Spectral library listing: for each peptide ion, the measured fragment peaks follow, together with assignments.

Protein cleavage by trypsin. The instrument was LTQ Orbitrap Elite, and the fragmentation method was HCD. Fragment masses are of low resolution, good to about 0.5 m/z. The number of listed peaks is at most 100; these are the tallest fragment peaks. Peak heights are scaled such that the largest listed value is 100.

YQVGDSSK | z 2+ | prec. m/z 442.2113
101.0 4
102.1 2
104.1 1
110.2 1
119.1 2
129.1 13 y1-H2O
130.1 4
136.1 100
137.1 6
147.1 18 y1
148.1 1
164.0 1
167.1 14
168.1 1
175.1 1
181.1 38
182.2 3
183.2 4
185.1 7
195.1 2
200.2 7
202.1 2
209.2 2
211.1 2
215.1 4
216.2 3
226.1 2
233.1 6
234.1 8 y2
243.1 4
244.1 2
247.1 2
258.1 4
260.2 2
261.1 8
262.1 1
264.2 3 a2
267.5 1
268.2 2
272.2 5
275.1 11 b2-NH3
276.1 2
277.2 1
286.1 2
292.2 29 b2
293.1 4
294.1 1
295.2 2
296.3 2
303.4 3
311.1 1
312.2 1
314.2 4
321.2 16 y3
322.2 2
329.1 2
331.2 2
332.3 2
341.2 1
351.8 12 y7-H2O^2
359.2 1
382.1 2
383.2 2
389.2 2
391.2 2
397.4 1
400.3 1
406.4 1
407.2 2
410.3 1
414.3 2
424.2 13
425.2 6
428.2 2
433.7 5
436.3 3 y4
446.3 2
475.2 2
493.3 28 y5
494.2 5 y5+i
534.4 2
535.3 7 a5
536.3 1
552.3 3
556.4 1
574.3 5 y6-H2O
588.3 2
589.3 1
592.3 66 y6
593.3 16 y6+i
606.2 3
623.3 11
624.3 3
685.4 1
702.4 3 y7-H2O
703.4 26 y7-NH3
704.4 9 y7-NH3+i
720.4 7
721.3 2
754.4 1
Match confidence: 0.99

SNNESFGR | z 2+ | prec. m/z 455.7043
101.1 3
102.0 4
105.1 5
115.1 13
120.1 5 imm(F)
129.1 5
147.1 4
157.1 22 y1-H2O
158.1 5
167.0 7
174.1 10 a2
175.1 12 y1
183.2 4
184.1 8 b2-H2O
185.1 25 b2-NH3
199.1 3
201.2 9
202.1 55 b2
203.0 5
212.1 3
215.1 7 y2-NH3
216.2 6
226.1 7
229.1 8
232.2 42 y2
233.3 4
244.1 12
258.1 4
275.1 3
282.1 3
298.1 4
299.2 15 b3-NH3
300.1 3
316.2 9 b3
317.3 5
329.2 3
337.3 12
338.3 9
346.5 4
355.3 4
359.2 3
362.2 4 y3-NH3
365.2 8
374.2 4
377.3 4
379.2 57 y3
380.3 11 y3+i
383.1 10
386.2 5
386.8 3
393.1 5
394.4 4
395.3 7
400.2 4
403.5 4
407.3 4
410.2 3
411.3 10
412.3 5
420.8 12
427.2 3 b4-H2O
428.2 5 b4-NH3
429.6 14
430.2 5
434.2 5
438.5 25
439.3 6
445.2 4 b4
447.3 6
448.2 4
449.2 3
452.2 5
462.2 3
466.3 100 y4
467.2 23 y4+i
480.1 7
498.2 7
553.3 3
577.3 11 y5-H2O
578.2 5
595.3 45 y5
596.3 12 y5+i
664.3 6
674.4 3
675.3 6
681.3 6
691.4 3 y6-H2O
692.3 21 y6-NH3
693.3 7 y6-NH3+i
709.4 90 y6
710.4 34 y6+i
771.3 8
772.3 3
789.4 8
790.4 4
796.4 12
797.4 6
806.4 5
834.4 16
835.4 6
Match confidence: 0.99